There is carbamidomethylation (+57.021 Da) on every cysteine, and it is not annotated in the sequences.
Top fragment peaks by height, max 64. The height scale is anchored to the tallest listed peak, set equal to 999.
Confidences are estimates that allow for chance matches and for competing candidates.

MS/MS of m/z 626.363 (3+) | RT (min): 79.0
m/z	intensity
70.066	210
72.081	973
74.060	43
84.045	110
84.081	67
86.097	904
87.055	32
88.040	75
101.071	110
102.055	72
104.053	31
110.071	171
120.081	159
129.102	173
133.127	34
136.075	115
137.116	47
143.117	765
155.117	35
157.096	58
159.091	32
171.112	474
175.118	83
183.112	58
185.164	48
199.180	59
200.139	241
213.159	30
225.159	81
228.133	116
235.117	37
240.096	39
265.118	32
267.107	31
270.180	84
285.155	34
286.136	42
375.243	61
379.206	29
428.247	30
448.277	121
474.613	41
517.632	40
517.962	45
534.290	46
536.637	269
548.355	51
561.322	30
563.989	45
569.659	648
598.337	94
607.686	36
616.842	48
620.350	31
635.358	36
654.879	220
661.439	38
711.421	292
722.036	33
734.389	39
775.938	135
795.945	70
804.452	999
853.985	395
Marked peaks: {"immonium V": 72.081, "immonium E-H2O": 84.045, "immonium K-NH3": 84.081, "immonium L/I": 86.097, "immonium Q": 101.071, "immonium E": 102.055, "immonium F": 120.081, "VG-CO internal": 129.102, "a2": 143.117, "VG internal": 157.096, "b2": 171.112, "y1": 175.118, "LV-CO internal": 185.164, "LV internal": 213.159, "b3": 270.180, "VGE internal": 286.136, "y3": 379.206, "y8++": 534.290, "y13+++": 536.637, "y14+++": 569.659, "y9++": 598.337, "y5": 635.358, "y10++": 654.879, "y11++": 711.421, "y12++": 775.938, "y13-NH3++": 795.945, "y13++": 804.452, "y14++": 853.985}
Sequence: GLVGEIIKRFEQKGFR - 99%
Modified residues: none
Elemental formula: C86H141N25O22
Cleavages seen: 10 of 15
Observed mass: 1876.067 Da
Order not shown by the fragments: G1-L2, R9-E11, Q12-K13, G14-F15

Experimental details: Sample from Homo sapiens. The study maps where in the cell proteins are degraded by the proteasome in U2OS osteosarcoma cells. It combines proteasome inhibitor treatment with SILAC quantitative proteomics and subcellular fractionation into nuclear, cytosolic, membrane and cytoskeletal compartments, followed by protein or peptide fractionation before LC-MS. Sample details: strain: U2OS; material: cells; method: SILAC labelling, Q Exactive. The digesting enzyme was trypsin. Precursor fragmentation: HCD.